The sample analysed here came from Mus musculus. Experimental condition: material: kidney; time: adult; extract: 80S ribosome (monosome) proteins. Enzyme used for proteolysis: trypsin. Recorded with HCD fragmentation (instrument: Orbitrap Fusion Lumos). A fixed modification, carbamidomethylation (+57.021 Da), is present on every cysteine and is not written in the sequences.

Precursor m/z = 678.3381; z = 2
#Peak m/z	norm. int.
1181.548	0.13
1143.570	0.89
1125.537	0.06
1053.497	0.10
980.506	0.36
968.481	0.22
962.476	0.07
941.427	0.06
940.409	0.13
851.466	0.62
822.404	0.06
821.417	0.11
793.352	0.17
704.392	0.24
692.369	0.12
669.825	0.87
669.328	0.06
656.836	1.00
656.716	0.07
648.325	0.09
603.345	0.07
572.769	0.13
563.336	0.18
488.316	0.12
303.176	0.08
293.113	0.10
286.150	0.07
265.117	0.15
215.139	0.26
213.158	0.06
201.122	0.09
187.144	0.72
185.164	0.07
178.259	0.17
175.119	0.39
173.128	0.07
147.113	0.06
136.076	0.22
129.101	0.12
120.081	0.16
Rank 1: (carb)-STRFEEFLQR, 0.50
Observed mass: 1354.662 Da
Labelled peaks: 120.081 (imm. F), 175.119 (y1), 286.150 (y2-NH3), 303.176 (y2), 563.336 (y4), 669.328 (prec-H2O 2+), 669.825 (prec-NH3 2+), 692.369 (y5), 793.352 (b6), 821.417 (y6), 940.409 (b7), 968.481 (y7), 1053.497 (b8), 1181.548 (b9)